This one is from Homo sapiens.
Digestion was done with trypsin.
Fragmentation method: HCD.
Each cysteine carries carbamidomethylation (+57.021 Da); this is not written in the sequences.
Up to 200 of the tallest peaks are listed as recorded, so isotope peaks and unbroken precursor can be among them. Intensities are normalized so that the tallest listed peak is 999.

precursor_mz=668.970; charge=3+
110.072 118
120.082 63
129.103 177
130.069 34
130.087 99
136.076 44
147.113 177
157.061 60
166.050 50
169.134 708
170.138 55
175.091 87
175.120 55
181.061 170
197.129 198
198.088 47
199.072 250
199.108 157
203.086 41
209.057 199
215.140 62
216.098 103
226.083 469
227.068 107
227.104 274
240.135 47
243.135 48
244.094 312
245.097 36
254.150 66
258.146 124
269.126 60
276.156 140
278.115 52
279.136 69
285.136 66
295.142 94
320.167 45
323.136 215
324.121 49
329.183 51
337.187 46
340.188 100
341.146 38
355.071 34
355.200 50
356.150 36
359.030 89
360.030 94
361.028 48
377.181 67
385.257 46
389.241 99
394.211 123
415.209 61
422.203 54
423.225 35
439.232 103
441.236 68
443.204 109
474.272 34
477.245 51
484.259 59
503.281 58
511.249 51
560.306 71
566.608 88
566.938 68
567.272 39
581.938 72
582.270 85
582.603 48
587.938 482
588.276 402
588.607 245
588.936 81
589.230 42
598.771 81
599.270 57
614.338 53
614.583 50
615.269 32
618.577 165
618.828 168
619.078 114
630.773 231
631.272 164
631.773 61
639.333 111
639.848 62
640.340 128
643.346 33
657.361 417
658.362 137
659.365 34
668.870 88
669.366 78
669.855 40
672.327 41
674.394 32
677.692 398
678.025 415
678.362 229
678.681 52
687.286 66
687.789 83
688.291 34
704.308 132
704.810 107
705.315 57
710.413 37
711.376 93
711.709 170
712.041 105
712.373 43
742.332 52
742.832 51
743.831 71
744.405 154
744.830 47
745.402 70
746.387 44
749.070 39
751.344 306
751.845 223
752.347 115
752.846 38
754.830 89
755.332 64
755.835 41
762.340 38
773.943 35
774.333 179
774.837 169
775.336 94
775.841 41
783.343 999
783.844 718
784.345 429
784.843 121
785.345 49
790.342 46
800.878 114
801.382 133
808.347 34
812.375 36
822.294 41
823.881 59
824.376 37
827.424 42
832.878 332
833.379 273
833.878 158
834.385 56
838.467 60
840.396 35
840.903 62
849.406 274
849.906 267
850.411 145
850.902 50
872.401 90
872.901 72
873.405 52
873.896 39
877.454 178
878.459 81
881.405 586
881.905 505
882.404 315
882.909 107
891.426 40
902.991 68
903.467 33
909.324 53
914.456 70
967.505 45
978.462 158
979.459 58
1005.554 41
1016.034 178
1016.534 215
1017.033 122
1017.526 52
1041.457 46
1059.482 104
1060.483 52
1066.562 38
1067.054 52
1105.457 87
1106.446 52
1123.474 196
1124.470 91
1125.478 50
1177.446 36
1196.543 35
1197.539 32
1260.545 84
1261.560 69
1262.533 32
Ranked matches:
1. ENPVGTFHCSMSPGN[Deamidated]LEK	99%
Modifications: deamidation on N15
Share of listed intensity explained: 43%
Bond coverage: 10 of 17
Order taken from the database: E1-N2, C9-N15
Explained peaks: 783.34 is y14++, 783.84 is y14++ M+1, 881.41 is y16++, 881.91 is y16++ M+1, 587.94 is y16+++, 226.08 is b2-H2O, 784.35 is y14++ M+2, 588.28 is y16+++ M+1, 832.88 is y15++, 882.40 is y16++ M+2, 244.09 is b2, 833.38 is y15++ M+1, 588.61 is y16+++ M+2, 323.14 is b3-H2O, 1123.47 is y10, 774.33 is y14-H2O++, 129.10 is y1-H2O, 147.11 is y1, 774.84 is y14-H2O++ M+1, 833.88 is y15++ M+2, 276.16 is y2, 704.31 is y12++, 258.15 is y2-H2O, 784.84 is y14++ M+3, 110.07 is H immonium, 443.20 is int GTFH, 227.07 is b2-NH3, 704.81 is y12++ M+1, 882.91 is y16++ M+3, 216.10 is a2, 389.24 is y3, 130.09 is y1-NH3, 775.34 is y14-H2O++ M+2, 1124.47 is y10 M+1, 872.40 is y16-H2O++, 754.83 is y13++, 1260.55 is y11, 588.94 is y16+++ M+3, 872.90 is y16-H2O++ M+1, 254.15 is int PVG, 755.33 is y13++ M+1, 120.08 is F immonium, 705.32 is y12++ M+2, 834.39 is y15++ M+3, 422.20 is b4-H2O, 873.41 is y16-H2O++ M+2, 1106.45 is y10-NH3, 355.20 is int PVGT, 1125.48 is y10 M+2, 324.12 is b3-NH3, 775.84 is y14-H2O++ M+3, 755.84 is y13++ M+2, 341.15 is b3, 245.10 is b2 M+1, 130.07 is y2-NH3++